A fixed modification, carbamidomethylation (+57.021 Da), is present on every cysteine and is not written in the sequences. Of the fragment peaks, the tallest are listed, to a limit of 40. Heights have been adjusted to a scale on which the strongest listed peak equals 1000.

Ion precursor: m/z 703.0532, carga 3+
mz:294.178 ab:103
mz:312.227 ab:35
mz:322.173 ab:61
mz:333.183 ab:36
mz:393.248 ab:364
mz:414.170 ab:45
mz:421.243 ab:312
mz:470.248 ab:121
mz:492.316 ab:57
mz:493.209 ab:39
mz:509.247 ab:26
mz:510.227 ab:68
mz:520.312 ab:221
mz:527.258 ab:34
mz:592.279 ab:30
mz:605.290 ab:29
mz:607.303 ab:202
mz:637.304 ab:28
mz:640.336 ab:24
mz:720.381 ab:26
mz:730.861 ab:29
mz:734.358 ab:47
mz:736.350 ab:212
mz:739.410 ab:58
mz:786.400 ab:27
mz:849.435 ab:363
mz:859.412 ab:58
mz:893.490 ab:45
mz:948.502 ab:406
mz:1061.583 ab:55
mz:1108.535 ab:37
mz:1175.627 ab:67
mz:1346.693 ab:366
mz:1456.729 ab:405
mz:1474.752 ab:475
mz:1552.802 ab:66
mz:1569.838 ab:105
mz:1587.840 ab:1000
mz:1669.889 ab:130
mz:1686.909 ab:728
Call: [Gln->pyro-Glu]-QPLVVLQGNNIVLEHHASR
Match confidence: very strong, 99%
Precursor mass error: +2.1 ppm; Source protein: Basement membrane-specific heparan sulfate proteoglycan core protein (Hspg2, Q05793); Precursor neutral mass: 2106.138 Da
Identified fragments:
mz:294.178 ab:103 (a3)
mz:312.227 ab:35 (internal LVV)
mz:322.173 ab:61 (b3)
mz:333.183 ab:36 (y3)
mz:393.248 ab:364 (a4)
mz:414.170 ab:45 (internal QGNN)
mz:421.243 ab:312 (b4)
mz:470.248 ab:121 (y4)
mz:492.316 ab:57 (a5)
mz:493.209 ab:39 (?)
mz:509.247 ab:26 (?)
mz:510.227 ab:68 (?)
mz:520.312 ab:221 (b5)
mz:527.258 ab:34 (?)
mz:592.279 ab:30 (?)
mz:605.290 ab:29 (?)
mz:607.303 ab:202 (y5)
mz:637.304 ab:28 (?)
mz:640.336 ab:24 (?)
mz:720.381 ab:26 (?)
mz:730.861 ab:29 (?)
mz:734.358 ab:47 (?)
mz:736.350 ab:212 (y6)
mz:739.410 ab:58 (?)
mz:786.400 ab:27 (?)
mz:849.435 ab:363 (y7)
mz:859.412 ab:58 (?)
mz:893.490 ab:45 (y16²⁺)
mz:948.502 ab:406 (y8)
mz:1061.583 ab:55 (y9)
mz:1108.535 ab:37 (?)
mz:1175.627 ab:67 (y10)
mz:1346.693 ab:366 (y12)
mz:1456.729 ab:405 (y13-H2O)
mz:1474.752 ab:475 (y13)
mz:1552.802 ab:66 (?)
mz:1569.838 ab:105 (y14-H2O)
mz:1587.840 ab:1000 (y14)
mz:1669.889 ab:130 (y15-NH3)
mz:1686.909 ab:728 (y15)

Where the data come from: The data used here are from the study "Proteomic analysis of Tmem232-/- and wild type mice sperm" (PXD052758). Sample from Mus musculus. The sample: material: sperm from caudal epididymis; time: 8 weeks old; multiplexed genotypes: Tmem232 knockout and wild type. Digest: trypsin. Measured on timsTOF Pro. Fragments with a clear isotope pattern were recalculated as singly charged ions.